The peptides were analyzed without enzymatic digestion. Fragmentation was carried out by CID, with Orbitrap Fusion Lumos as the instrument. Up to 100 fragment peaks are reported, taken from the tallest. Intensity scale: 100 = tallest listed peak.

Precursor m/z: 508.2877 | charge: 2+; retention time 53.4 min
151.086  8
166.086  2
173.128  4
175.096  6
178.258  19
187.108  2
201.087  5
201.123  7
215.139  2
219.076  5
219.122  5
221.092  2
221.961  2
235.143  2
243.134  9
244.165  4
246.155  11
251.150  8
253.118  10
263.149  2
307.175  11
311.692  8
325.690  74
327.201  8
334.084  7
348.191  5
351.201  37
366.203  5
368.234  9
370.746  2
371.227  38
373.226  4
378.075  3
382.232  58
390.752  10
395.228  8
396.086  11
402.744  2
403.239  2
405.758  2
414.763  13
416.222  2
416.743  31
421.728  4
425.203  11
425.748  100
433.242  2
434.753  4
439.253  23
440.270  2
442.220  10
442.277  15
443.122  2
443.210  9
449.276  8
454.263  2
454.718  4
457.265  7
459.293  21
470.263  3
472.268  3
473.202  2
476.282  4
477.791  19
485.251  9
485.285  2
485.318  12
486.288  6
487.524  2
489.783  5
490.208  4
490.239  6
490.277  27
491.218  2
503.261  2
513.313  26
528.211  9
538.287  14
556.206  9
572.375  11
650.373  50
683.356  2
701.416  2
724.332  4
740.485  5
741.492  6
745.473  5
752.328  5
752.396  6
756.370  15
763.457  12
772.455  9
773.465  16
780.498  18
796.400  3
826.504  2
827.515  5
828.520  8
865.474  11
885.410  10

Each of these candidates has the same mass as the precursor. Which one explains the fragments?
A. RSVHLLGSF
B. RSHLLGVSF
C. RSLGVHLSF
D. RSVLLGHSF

The answer is C.

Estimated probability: 99%
What each peak is: 166.086 y1 | 253.118 y2 | 366.203 y3 | 503.261 y4 | 513.313 b5 | 650.373 b6 | 325.690 b6++ | 763.457 b7 | 382.232 b7++ | 425.748 b8++ | 348.191 y3-H2O | 485.251 y4-H2O | 373.226 b7-H2O++ | 416.743 b8-H2O++ | 485.318 a5
Likely co-fragmented peptide: EIAEIKAQL, 2+, precursor 507.79. Ions: 243.134 b2 | 443.210 b4 | 459.293 y4 | 572.375 y5 | 701.416 y6 | 772.455 y7